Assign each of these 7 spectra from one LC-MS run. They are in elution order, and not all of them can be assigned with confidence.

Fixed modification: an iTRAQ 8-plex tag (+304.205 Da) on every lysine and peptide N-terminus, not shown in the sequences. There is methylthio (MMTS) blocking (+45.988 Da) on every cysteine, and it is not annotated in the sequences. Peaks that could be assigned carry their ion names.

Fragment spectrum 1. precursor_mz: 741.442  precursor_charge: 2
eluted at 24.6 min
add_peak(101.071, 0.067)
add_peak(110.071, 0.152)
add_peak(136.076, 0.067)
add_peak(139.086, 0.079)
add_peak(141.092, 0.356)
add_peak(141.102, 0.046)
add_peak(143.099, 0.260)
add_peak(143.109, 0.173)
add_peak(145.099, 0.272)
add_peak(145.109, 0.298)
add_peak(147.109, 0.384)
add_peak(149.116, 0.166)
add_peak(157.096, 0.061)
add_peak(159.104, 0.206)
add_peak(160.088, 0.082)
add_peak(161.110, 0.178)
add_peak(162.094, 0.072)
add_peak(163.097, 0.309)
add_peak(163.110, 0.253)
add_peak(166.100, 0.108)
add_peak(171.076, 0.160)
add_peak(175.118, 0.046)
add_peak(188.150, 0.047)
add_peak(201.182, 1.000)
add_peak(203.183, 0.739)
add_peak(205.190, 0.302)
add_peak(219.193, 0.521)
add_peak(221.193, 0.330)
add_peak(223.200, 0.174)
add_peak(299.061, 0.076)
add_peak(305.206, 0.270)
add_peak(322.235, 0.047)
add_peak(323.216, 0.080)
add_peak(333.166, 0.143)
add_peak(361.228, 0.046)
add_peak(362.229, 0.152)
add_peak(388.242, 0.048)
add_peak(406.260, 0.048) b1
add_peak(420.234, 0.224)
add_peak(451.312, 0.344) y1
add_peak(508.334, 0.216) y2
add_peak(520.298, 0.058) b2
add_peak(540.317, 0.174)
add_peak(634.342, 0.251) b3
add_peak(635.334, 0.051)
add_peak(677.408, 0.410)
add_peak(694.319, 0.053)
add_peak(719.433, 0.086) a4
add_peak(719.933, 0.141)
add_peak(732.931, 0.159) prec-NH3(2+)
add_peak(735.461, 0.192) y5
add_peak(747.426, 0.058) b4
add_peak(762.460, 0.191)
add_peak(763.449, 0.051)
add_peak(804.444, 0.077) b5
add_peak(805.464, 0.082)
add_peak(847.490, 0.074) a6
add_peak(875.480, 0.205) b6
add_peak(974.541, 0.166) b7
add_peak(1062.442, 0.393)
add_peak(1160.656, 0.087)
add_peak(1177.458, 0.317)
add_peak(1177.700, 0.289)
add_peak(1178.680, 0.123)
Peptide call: TNNLGAVGK (high, 90%)
Elemental formula: C50[13C]14H112N18[15N]2O19
Matched intensity: 16%
Backbone bonds with an ion: 8 of 8
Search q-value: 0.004

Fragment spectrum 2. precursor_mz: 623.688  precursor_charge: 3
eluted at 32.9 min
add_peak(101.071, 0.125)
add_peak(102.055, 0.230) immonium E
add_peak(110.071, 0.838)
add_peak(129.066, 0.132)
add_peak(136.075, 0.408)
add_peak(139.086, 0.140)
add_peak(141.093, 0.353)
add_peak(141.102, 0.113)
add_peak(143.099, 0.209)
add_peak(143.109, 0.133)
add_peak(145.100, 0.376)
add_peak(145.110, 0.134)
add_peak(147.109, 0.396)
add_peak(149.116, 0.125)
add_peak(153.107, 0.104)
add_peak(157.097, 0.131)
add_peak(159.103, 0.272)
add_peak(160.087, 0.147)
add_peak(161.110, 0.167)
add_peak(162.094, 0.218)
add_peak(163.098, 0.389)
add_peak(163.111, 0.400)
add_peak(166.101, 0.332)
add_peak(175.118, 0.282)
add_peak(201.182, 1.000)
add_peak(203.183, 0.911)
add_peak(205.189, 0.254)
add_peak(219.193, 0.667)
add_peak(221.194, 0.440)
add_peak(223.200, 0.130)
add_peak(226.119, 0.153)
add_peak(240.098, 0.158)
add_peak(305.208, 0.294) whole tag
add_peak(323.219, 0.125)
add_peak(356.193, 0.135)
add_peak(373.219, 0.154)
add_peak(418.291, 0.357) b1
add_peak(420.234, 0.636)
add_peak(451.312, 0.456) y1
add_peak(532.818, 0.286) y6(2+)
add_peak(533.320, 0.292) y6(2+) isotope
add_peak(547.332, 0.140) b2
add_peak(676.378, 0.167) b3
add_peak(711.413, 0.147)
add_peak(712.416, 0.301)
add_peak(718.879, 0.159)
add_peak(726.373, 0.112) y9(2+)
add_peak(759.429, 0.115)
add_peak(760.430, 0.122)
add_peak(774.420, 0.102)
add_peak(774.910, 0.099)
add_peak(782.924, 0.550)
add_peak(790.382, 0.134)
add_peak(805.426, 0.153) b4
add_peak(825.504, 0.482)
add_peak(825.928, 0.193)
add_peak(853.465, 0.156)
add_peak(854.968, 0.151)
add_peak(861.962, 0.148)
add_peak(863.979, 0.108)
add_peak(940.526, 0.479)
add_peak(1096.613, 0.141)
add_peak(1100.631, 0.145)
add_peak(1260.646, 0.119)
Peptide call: LEEELRDTQK (high, 90%)
Elemental formula: C66[13C]14H137N21[15N]2O27
Matched intensity: 15%
Backbone bonds with an ion: 5 of 9
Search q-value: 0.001

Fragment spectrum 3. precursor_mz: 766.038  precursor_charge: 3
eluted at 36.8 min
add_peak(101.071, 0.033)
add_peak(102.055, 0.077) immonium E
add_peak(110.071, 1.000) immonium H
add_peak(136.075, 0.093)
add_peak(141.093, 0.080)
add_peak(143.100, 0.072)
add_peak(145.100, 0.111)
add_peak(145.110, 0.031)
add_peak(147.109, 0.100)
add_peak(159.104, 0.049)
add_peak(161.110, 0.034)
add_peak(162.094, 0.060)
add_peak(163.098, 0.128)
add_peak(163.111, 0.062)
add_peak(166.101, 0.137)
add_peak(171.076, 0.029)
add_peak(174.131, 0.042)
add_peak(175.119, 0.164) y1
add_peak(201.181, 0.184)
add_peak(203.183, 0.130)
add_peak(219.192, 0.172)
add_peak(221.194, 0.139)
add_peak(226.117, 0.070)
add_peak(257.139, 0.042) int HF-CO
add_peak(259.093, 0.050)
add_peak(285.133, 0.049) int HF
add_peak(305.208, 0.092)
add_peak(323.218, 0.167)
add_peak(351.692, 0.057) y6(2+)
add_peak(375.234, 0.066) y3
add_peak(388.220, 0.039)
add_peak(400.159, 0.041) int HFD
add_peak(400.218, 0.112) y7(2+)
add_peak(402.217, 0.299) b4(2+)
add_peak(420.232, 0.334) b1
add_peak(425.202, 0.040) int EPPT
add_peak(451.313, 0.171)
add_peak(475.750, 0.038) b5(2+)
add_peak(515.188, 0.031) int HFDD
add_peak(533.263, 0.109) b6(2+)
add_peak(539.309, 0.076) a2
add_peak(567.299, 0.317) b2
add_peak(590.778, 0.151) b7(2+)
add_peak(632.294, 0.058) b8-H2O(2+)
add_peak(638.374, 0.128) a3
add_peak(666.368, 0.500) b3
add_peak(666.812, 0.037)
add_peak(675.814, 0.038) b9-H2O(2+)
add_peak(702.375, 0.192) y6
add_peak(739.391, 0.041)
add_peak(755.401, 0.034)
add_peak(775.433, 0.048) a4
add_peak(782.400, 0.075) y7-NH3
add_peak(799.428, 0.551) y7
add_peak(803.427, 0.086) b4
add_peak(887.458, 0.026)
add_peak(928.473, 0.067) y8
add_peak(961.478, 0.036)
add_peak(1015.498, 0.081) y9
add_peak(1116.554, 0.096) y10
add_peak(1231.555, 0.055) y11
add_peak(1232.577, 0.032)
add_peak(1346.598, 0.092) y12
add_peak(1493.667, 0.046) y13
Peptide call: DFVHFDDTSEPPTETVR (very high, 99%)
Elemental formula: C94[13C]7H150N25[15N]O35
Matched intensity: 67%
Backbone bonds with an ion: 13 of 16
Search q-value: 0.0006

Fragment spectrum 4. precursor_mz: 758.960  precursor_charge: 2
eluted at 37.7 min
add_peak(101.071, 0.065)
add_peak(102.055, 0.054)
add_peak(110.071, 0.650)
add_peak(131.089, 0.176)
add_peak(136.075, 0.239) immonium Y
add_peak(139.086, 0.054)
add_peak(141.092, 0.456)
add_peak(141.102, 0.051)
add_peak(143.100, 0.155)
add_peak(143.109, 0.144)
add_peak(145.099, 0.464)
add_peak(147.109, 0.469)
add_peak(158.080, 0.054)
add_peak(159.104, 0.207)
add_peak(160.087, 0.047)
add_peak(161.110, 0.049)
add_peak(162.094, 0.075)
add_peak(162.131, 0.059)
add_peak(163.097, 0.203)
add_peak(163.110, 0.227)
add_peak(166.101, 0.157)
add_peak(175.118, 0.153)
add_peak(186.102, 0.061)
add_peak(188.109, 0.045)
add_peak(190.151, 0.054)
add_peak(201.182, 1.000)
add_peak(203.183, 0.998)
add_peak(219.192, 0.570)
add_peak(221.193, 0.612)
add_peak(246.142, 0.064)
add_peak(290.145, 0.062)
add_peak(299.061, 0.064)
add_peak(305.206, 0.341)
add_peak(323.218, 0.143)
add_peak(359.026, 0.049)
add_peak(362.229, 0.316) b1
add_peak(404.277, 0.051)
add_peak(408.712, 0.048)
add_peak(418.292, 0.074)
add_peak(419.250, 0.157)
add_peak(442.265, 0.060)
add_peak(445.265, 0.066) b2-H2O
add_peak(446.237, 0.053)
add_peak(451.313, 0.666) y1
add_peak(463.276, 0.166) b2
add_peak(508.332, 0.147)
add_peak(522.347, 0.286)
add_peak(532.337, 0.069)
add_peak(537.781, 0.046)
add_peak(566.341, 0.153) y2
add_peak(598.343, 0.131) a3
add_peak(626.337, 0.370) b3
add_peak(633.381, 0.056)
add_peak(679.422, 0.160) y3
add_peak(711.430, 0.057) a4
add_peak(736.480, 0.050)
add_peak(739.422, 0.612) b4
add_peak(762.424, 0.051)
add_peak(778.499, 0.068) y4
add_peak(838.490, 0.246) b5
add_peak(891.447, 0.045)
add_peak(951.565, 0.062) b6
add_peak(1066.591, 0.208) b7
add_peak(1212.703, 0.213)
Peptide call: GTYLVLDK (very high, 99%)
Elemental formula: C56[13C]14H117N15[15N]2O19
Matched intensity: 27%
Backbone bonds with an ion: 7 of 7
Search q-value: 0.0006

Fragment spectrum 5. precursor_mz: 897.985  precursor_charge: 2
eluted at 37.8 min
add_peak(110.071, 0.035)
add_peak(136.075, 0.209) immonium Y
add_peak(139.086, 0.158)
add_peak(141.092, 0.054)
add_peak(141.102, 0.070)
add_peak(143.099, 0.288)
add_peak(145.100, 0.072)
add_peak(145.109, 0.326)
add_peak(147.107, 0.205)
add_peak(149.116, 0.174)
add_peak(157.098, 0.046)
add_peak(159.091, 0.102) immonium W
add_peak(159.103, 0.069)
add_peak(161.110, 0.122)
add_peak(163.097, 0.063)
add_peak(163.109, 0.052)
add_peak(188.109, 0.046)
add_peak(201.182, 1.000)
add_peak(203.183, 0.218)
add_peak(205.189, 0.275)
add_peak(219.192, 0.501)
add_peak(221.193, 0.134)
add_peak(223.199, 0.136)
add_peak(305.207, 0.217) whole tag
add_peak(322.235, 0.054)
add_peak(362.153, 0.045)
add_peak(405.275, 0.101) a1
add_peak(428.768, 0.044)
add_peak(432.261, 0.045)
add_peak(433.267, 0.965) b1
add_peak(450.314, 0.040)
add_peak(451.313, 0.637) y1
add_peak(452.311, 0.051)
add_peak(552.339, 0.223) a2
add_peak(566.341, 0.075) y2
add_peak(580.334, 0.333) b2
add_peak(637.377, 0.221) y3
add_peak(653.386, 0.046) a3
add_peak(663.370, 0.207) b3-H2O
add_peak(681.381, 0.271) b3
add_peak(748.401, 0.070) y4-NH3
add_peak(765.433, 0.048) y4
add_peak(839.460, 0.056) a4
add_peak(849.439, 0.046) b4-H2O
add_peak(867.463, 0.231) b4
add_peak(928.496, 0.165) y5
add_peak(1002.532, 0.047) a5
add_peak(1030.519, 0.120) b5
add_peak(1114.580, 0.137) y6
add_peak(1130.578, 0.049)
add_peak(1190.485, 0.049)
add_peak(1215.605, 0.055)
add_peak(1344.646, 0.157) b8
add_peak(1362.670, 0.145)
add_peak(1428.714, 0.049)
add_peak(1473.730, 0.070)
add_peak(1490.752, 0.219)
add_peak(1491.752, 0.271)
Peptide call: QFTWYQADK (very high, 99%)
Elemental formula: C70[13C]14H123N19[15N]2O22
Matched intensity: 47%
Backbone bonds with an ion: 8 of 8
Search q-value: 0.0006

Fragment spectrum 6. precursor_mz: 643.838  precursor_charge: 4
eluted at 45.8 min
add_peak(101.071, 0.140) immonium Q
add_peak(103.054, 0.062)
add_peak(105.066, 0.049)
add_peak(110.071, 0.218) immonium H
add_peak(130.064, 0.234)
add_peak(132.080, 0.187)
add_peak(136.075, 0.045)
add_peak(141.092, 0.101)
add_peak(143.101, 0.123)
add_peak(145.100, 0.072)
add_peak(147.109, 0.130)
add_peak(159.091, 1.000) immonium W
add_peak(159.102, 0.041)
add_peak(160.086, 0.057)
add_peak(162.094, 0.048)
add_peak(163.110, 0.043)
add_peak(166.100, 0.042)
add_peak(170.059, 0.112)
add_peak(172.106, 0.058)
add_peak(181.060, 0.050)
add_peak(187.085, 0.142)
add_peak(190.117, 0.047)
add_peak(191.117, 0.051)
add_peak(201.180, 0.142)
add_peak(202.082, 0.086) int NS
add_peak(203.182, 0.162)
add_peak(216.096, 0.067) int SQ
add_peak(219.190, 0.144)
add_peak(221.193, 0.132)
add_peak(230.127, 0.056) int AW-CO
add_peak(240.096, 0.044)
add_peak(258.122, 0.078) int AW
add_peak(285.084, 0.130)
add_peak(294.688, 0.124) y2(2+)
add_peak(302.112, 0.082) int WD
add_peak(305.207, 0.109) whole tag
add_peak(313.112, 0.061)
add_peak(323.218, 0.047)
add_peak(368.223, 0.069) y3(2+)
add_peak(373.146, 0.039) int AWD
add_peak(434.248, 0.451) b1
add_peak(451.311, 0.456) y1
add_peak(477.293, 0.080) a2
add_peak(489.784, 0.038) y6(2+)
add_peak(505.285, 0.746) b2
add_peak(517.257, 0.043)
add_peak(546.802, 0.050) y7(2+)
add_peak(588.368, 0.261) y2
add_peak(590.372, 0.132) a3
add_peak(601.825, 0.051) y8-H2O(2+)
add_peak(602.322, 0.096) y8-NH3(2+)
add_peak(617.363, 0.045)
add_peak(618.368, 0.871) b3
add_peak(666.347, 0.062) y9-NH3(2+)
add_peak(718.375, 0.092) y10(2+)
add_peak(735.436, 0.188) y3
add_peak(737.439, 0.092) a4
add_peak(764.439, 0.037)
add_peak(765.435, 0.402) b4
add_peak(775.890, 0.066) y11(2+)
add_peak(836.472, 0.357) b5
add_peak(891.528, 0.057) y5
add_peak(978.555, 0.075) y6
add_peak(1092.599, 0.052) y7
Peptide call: EALFAWDSQQNSGVFHK (very high, 99%)
Elemental formula: C103[13C]14H174N30[15N]2O33
Matched intensity: 72%
Backbone bonds with an ion: 13 of 16
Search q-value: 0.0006

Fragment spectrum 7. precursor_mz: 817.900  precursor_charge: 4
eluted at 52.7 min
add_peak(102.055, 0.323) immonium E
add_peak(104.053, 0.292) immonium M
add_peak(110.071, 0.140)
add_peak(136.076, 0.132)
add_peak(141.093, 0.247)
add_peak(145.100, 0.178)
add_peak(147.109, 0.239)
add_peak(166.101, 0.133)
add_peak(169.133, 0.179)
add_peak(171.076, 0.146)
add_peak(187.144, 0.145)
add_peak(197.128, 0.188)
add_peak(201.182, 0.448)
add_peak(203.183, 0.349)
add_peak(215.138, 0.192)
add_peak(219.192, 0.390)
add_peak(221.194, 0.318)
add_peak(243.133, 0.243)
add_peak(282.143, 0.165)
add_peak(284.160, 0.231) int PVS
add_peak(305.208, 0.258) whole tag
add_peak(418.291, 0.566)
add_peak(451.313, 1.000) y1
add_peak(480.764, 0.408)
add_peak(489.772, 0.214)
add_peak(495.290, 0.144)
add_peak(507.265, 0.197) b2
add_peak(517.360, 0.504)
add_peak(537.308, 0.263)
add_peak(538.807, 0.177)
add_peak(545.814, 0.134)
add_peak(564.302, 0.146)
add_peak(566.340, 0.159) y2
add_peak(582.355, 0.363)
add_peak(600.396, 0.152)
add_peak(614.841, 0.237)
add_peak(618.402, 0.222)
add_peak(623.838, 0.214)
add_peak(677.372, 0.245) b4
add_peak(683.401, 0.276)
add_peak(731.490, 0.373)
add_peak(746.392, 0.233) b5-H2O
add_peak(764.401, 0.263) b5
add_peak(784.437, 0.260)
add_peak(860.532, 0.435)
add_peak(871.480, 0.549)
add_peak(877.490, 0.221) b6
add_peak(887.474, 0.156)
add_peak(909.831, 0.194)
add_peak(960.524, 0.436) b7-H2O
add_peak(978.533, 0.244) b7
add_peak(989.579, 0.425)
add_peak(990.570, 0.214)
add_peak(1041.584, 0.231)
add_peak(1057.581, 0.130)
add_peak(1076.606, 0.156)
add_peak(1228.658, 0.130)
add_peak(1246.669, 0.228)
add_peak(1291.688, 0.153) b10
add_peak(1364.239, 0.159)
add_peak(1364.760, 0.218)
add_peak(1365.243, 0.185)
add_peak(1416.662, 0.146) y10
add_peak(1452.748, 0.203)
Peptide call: SDGLSLTLEALPTTCPVSSDM[+15.9949]SMDK (low, 50%); or SDGLSLTLEALPTTCPVSSDMSM[+15.9949]DK (low, 40%)
The fragments leave the site open.
Probable second peptide in the scan: LVTLEESSTMGISTTM[+15.9949]K, charge 3, m/z 818.11; its peaks: b2 517.360, b4 731.490, b5 860.532, y5 887.474, b6 989.579, y7 1057.581, b7 1076.606, b11 1452.748

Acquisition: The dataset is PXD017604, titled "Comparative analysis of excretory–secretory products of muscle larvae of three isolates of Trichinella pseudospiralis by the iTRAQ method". The sample is from Trichinella pseudospiralis. Excretory-secretory products of muscle larvae from three geographic isolates of Trichinella pseudospiralis (Russia, USA, Australia) were compared by iTRAQ-based quantitative proteomics. Each isolate was labelled with two iTRAQ channels, and all six were pooled, so every run holds all isolates. The sample: material: excretory-secretory products of muscle larvae; time: muscle larva stage; isolates mixed: USA, Australia, Russia (2 channels each). The enzyme used for digestion was trypsin. MS/MS acquired on Q Exactive.